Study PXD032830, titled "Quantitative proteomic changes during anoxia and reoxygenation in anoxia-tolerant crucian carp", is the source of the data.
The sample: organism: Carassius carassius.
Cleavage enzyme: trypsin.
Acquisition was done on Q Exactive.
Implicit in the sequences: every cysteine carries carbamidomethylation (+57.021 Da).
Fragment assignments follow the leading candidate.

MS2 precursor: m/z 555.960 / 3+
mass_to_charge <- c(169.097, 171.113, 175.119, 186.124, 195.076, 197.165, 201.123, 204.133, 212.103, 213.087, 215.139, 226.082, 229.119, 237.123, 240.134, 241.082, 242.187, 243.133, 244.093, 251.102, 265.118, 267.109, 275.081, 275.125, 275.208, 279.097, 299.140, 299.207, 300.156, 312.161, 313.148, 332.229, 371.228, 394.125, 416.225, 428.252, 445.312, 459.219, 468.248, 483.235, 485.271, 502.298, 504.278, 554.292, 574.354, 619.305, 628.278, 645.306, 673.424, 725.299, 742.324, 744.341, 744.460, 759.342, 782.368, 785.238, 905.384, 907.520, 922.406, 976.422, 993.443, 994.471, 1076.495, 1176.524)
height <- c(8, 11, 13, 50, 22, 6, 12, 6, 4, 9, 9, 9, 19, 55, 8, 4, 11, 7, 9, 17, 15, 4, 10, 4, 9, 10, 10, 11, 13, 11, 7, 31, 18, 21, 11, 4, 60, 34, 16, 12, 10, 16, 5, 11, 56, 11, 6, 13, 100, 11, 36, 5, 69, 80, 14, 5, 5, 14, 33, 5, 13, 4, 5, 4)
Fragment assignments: 275.208 y(2) +KK; 332.229 y(3) +G; 445.312 y(4) +L; 574.354 y(5) +E; 673.424 y(6) +V; 744.460 y(7) +A; 907.520 y(8) +Y; 242.187 b(2) +KL; 371.228 b(3) +E; 485.271 b(4) +N; 645.306 b(5) +C; 759.342 b(6) +N; 922.406 b(7) +Y; 993.443 b(8) +A; 468.248 b(4)-NH3; 628.278 b(5)-NH3; 742.324 b(6)-NH3; 905.384 b(7)-NH3; 976.422 b(8)-NH3; 171.113 AV internal; 186.124 GK internal; 201.123 VE-CO internal; 215.139 LE-CO internal; 226.082 EN-H2O internal; 229.119 VE internal; 243.133 LE internal; 244.093 EN internal; 275.081 NC internal; 299.207 LGK internal; 300.156 AVE internal; 428.252 ELGK internal
Peptide: KLENCNYAVELGKK (99%)
Mods: only the fixed ones; Chemical formula: C72H120N20O23S; Calculated monoisotopic mass: 1664.8556 Da; Share of listed intensity explained: 66%; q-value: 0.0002